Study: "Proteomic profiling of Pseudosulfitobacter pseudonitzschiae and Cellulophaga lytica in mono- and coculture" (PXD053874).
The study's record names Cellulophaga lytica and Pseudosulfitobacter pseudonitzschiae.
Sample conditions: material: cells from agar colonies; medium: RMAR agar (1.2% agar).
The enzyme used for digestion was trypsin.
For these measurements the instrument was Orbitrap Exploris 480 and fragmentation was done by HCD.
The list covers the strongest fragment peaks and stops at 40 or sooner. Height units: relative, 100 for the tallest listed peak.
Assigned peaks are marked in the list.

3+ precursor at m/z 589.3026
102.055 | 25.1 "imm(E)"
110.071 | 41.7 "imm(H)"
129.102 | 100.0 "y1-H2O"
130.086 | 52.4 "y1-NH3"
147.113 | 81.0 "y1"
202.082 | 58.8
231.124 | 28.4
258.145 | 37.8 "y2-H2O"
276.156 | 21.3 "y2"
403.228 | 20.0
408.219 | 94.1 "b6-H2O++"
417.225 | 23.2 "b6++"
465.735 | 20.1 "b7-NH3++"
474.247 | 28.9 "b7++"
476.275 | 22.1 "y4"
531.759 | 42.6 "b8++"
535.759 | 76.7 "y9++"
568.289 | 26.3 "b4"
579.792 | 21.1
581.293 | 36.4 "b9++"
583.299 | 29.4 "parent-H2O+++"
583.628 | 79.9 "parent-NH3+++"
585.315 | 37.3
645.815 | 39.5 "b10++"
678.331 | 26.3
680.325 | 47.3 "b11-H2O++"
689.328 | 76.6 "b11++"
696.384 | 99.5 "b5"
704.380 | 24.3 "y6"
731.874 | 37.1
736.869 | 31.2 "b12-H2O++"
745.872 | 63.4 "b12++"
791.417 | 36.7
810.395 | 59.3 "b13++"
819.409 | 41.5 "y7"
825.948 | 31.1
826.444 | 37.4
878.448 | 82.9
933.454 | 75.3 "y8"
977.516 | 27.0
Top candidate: RFTYKHNDVESLEK, near certain, 99%
Formula: C78H120N22O25 | Precursor mass error: +3.7 ppm | Matched intensity: 76% | Bonds covered: 10 of 13 | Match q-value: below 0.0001 | Neutral mass: 1764.886 Da